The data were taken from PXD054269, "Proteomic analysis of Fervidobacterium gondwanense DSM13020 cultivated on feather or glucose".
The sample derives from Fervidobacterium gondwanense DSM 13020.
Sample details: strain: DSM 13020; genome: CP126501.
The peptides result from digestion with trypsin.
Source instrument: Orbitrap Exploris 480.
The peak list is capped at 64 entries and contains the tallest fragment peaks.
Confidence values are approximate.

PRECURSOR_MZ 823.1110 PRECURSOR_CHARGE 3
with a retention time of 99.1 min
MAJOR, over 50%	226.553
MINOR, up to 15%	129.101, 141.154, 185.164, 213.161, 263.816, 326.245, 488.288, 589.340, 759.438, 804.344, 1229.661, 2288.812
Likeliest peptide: IVLLVMDGIGDLPNEEGLTPLMK, probability 60%
Peak labels: 129.10 -> y1-H2O, 185.16 -> a2, 213.16 -> b2, 326.25 -> b3, 488.29 -> y4, 589.34 -> y5